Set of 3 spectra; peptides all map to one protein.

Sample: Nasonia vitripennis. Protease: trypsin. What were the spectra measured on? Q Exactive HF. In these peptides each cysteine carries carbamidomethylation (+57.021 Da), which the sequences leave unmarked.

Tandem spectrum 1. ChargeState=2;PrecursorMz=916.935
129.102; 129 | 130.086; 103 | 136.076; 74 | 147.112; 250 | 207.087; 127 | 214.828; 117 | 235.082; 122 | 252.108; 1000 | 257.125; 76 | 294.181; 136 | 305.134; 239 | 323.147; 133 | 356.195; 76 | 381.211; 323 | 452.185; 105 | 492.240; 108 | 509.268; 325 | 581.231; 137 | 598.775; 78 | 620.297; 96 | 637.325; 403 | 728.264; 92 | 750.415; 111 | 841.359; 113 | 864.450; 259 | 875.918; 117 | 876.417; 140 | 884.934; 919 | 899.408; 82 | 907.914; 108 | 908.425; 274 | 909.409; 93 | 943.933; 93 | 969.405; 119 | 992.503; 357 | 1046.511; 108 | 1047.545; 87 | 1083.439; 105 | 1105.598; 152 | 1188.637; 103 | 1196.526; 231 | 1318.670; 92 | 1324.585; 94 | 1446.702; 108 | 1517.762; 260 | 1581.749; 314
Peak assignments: y1 +K = 147.112, y2 +F = 294.181, y3 +S = 381.211, y4 +Q = 509.268, y5 +Q = 637.325, y6 +I = 750.415, y7 +N = 864.450, y8 +Q = 992.503, y9 +I = 1105.598, y13 = 1581.749, b2 +HN = 252.108, b3 +A = 323.147, b4 +E = 452.185, b5 +E = 581.231, b6 +M[Oxidation] = 728.264, b7 +I = 841.359, b8 +Q = 969.405, b9 +N = 1083.439, b10 +I = 1196.526, b10²⁺ = 598.775, b11 +Q = 1324.585, y1-H2O = 129.102, y1-NH3 = 130.086, y4-NH3 = 492.240, y5-NH3 = 620.297, y10-CH4SO = 1188.637, y13-CH4SO = 1517.762, b2-NH3 = 235.082, b3-H2O = 305.134, parent-CH4SO²⁺ = 884.934, parent-H2O²⁺ = 907.914, parent-NH3²⁺ = 908.425, int(QQ) = 257.125
Leading candidate: HNAEEM[Oxidation]IQNIQQSFK
Estimated confidence: firm
Could also be: -

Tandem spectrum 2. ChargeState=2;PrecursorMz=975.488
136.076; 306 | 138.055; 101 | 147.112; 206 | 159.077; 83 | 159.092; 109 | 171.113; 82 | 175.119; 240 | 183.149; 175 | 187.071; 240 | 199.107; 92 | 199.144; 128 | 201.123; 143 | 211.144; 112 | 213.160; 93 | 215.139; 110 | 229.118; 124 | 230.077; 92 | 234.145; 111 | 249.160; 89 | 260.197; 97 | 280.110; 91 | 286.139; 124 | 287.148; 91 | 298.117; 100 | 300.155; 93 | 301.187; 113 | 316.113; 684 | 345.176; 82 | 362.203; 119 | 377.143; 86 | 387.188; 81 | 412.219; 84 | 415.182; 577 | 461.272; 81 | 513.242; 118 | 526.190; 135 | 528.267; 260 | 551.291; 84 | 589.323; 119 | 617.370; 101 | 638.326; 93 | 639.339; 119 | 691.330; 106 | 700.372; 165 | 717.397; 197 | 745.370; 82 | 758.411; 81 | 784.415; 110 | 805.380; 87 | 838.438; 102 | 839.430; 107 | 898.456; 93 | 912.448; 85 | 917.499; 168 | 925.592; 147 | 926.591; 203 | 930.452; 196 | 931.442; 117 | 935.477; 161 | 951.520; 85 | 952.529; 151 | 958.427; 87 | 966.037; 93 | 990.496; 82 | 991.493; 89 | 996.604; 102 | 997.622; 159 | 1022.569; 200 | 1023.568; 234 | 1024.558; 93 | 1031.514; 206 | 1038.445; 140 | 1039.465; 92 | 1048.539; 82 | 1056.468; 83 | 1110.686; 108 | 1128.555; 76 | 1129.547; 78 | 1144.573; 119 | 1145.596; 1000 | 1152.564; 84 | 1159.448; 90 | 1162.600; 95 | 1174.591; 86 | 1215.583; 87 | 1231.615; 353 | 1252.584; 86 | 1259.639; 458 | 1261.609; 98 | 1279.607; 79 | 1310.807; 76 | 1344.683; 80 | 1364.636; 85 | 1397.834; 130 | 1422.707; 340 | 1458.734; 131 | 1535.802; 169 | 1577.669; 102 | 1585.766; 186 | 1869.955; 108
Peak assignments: y1 +K = 147.112, y2 +S = 234.145, y3 +Q = 362.203, y4 +V = 461.272, y8 = 917.499, y9 +M = 1048.539, y10 +P = 1145.596, y11 +N = 1259.639, y12 +Y = 1422.707, y13 +L = 1535.802, b2 +DA = 187.071, b3 +E = 316.113, b4 +V = 415.182, b5 +L = 528.267, b6 +Y = 691.330, b7 +N = 805.380, y3-NH3 = 345.176, y9-NH3 = 1031.514, a2 = 159.077, a4 = 387.188, int(SI) = 201.123, int(VL) = 213.160, int(EV) = 229.118, int(AEV) = 300.155, imm(Y) = 136.076
Leading candidate: DAEVLYNPMSIQQVQSK
Estimated confidence: firm
Could also be: -
Likely also present: VVSQHSSLLAPIAVDAVLK, 2+, precursor 974.07. Ions: b2 = 199.144, y2 = 260.197, b5 = 551.291, b6 = 638.326, b8 = 838.438, b9 = 951.520, y10 = 996.604

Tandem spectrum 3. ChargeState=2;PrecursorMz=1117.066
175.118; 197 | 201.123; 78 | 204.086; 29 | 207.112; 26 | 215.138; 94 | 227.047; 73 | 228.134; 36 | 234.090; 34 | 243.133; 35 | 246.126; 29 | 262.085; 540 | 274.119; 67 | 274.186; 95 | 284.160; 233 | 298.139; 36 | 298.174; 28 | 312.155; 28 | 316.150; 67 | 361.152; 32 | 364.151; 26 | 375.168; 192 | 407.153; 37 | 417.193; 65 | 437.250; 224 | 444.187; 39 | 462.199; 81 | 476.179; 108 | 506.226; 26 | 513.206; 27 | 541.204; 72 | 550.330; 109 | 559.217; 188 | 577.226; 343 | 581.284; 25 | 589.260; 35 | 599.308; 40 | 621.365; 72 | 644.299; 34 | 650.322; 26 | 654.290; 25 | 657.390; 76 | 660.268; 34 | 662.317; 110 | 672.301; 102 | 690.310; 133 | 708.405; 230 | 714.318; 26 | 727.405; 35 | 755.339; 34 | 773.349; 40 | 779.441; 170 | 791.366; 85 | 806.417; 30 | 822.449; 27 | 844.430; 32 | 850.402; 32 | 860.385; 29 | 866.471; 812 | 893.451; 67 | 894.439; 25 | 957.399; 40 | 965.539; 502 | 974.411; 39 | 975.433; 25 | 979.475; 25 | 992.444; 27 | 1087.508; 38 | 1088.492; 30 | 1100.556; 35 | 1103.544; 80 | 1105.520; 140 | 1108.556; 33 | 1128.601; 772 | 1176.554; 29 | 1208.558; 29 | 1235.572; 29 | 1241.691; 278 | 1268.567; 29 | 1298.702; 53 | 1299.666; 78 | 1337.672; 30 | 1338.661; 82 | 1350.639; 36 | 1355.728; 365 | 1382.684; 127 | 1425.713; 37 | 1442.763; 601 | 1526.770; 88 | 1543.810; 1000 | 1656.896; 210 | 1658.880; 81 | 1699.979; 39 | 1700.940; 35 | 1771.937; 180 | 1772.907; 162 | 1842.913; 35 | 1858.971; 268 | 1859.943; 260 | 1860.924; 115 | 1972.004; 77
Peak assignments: y1 +R = 175.118, y2 +V = 274.186, y3 +Y = 437.250, y4 +L = 550.330, y5 +A = 621.365, y6 +S = 708.405, y7 +A = 779.441, y8 +S = 866.471, y9 +V = 965.539, y10 +Y = 1128.601, y11 +L = 1241.691, y12 +N = 1355.728, y13 +S = 1442.763, y14 +T = 1543.810, y15 +I = 1656.896, y16 +D = 1771.937, y17 +S = 1858.971, b2 +TC = 262.085, b3 +L = 375.168, b4 +S = 462.199, b5 +D = 577.226, b6 +I = 690.310, b7 +T = 791.366, b9 +SN = 992.444, b10 +L = 1105.520, b11 +Y = 1268.567, y14-NH3 = 1526.770, b4-H2O = 444.187, b5-H2O = 559.217, b6-H2O = 672.301, b7-H2O = 773.349, b8-H2O = 860.385, b9-H2O = 974.411, b10-H2O = 1087.508, b10-NH3 = 1088.492, b12-NH3 = 1350.639, a2 = 234.090, a6 = 662.317, parent-NH3²⁺ = 1108.556, int(LS) = 201.123, int(IT) = 215.138, int(NL) = 228.134, int(CL-CO) = 246.126, int(CL) = 274.119, int(LSD-H2O) = 298.139, int(LSD) = 316.150, int(CLS) = 361.152, int(CLSD) = 476.179
Leading candidate: TCLSDITSNLYVSASALYVR
Estimated confidence: firm
Could also be: -

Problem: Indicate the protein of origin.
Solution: Uncharacterized protein (100114362, A0A7M7H0Y5).

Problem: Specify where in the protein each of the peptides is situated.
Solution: DAEVLYNPMSIQQVQSK (275-291), TCLSDITSNLYVSASALYVR (383-402), HNAEEMIQNIQQSFK (411-425).

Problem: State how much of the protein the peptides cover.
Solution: They cover 7% of the protein, 52 of its 723 residues.